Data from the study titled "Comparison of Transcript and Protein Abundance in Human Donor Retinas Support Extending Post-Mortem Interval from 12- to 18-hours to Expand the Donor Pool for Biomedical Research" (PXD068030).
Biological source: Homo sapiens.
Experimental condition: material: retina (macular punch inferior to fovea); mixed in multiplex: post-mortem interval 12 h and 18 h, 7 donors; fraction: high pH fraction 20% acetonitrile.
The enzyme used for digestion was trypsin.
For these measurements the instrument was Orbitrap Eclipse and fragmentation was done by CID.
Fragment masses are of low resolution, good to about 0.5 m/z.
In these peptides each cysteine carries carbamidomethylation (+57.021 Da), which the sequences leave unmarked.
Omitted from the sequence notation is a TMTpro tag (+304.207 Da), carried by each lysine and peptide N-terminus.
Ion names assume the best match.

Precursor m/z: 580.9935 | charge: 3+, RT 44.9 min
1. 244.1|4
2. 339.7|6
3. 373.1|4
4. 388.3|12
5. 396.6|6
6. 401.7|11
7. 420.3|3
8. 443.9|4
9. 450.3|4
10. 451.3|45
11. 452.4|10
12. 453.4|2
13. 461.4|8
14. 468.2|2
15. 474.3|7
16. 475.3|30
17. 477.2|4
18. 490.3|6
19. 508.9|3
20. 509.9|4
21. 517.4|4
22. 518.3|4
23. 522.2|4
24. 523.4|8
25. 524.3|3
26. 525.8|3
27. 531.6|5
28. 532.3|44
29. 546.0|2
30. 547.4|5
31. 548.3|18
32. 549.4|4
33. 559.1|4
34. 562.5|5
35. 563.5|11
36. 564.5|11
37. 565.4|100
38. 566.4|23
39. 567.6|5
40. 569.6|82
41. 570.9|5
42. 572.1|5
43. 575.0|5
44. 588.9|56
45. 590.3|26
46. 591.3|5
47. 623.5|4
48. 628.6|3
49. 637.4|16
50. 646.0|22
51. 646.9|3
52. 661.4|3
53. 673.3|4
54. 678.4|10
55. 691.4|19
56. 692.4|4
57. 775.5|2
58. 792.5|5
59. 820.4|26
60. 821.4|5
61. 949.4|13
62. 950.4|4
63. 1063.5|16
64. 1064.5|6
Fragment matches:
m/z 451.3: y1 +K
m/z 792.5: y4 +DLI
m/z 548.3: b2 +QD
m/z 949.4: b6
m/z 475.3: b6 2+
m/z 547.4: y2-NH3
m/z 646.0: b9 2+ or y9-H2O 2+
m/z 452.4: y1 isotope
m/z 549.4: b2 isotope
m/z 950.4: b6 isotope
Assignment: QDDQTGDLIK
Probability correct: 0.99
Alternative assignments: nothing close
Mods: only the fixed ones
Share of listed intensity explained: 20%
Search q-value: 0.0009
Protein match: eIF-2-alpha kinase GCN2 (EIF2AK4, Q9P2K8)
Protein positions: 882-891
Residues whose order the peaks leave open: Q1-D2, D3-G6, D7-I9